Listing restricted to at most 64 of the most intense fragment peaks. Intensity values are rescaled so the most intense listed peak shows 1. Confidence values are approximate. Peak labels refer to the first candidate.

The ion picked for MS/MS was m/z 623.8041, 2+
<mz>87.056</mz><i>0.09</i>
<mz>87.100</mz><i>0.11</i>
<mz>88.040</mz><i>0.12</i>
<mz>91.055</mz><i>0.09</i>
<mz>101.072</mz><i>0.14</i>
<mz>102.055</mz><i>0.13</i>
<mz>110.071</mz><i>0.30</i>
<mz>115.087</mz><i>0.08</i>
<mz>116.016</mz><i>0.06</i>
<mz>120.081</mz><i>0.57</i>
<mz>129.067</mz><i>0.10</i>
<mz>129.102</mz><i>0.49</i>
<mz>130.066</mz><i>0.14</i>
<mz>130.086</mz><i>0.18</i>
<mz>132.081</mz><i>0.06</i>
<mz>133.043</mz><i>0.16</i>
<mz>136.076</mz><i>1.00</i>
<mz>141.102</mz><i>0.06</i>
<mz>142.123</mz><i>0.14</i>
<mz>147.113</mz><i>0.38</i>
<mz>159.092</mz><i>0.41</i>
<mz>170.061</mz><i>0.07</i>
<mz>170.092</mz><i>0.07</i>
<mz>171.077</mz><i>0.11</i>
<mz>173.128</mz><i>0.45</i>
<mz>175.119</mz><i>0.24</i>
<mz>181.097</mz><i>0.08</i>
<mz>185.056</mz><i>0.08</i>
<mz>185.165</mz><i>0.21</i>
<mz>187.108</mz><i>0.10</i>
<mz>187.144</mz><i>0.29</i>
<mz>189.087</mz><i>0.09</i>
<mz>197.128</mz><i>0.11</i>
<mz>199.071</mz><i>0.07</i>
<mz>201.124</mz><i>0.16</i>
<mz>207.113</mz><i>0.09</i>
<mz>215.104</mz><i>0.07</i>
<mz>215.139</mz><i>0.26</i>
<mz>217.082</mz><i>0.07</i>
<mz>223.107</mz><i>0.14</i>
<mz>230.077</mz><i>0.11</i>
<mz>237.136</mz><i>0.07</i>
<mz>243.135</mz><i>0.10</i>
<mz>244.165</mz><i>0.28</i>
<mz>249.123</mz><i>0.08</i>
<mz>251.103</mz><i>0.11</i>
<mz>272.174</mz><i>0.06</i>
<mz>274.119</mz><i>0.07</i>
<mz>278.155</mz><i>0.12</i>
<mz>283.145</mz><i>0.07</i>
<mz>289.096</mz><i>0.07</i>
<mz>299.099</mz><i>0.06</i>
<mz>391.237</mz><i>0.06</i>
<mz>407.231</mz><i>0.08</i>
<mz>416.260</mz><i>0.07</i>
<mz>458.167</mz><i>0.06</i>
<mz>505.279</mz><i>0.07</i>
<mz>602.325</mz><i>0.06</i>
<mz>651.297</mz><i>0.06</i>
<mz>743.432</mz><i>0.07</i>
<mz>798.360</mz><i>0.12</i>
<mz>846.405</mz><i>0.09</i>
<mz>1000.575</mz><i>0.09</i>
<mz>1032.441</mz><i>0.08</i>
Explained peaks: 88.040 [imm. D], 102.055 [imm. E], 120.081 [imm. F], 129.102 [y1-H2O], 130.086 [y1-NH3], 136.076 [imm. Y], 147.113 [y1], 187.144 [a2], 197.128 [b2-H2O], 215.139 [b2], 244.165 [y2], 407.231 [y3], 651.297 [y5], 798.360 [y6]
Proposed sequence: ITSFFDEYPK (confidence 0.99)
Modified residues: none
Chemical formula: C60H83N11O18
Theoretical neutral mass: 1245.5918 Da

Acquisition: Biological source: Elysia crispata. Conditions of this sample: material: mucus; time: adult. Enzymatic digestion was performed using trypsin. Instrument used: Q Exactive. Fragmentation used: HCD.